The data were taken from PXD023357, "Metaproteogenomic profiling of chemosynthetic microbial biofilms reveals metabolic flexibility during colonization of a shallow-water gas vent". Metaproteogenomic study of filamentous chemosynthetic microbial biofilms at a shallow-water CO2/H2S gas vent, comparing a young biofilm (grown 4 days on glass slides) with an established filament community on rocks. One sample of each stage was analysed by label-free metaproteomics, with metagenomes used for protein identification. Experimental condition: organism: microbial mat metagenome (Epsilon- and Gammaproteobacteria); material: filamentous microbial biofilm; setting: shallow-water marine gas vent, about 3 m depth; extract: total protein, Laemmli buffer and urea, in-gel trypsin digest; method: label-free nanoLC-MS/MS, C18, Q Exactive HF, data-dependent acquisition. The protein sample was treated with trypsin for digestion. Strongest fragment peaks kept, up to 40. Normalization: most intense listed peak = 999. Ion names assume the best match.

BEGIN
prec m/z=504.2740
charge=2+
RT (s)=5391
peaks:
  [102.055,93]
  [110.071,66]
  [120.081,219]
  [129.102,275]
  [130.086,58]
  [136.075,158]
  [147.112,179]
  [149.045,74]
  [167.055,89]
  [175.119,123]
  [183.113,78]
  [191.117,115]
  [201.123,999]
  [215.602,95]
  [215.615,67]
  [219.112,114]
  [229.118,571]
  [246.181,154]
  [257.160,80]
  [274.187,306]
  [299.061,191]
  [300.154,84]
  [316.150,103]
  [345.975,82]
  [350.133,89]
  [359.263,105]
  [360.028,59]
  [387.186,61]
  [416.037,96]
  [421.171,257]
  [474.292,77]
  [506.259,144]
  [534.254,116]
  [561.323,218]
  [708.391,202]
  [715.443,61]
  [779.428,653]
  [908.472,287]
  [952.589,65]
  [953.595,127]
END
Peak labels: 147.112 -> y1 +K, 246.181 -> y2 +V, 359.263 -> y3 +I, 474.292 -> y4 +D, 561.323 -> y5 +S, 708.391 -> y6 +F, 779.428 -> y7 +A, 908.472 -> y8 +E, 229.118 -> b2 +VE, 300.154 -> b3 +A, 534.254 -> b5 +FS, 129.102 -> y1-H2O, 130.086 -> y1-NH3, 201.123 -> a2, 506.259 -> a5, 191.117 -> internal AF-CO, 219.112 -> internal AF, 316.150 -> internal SDI, 350.133 -> internal FSD, 421.171 -> internal AFSD, 102.055 -> immonium E, 120.081 -> immonium F
Peptide call: VEAFSDIVK (confident)
Mods: none; Precursor error: -0.1 ppm; Matched intensity: 73%; Bond coverage: 8 of 8; Order not shown by the fragments: none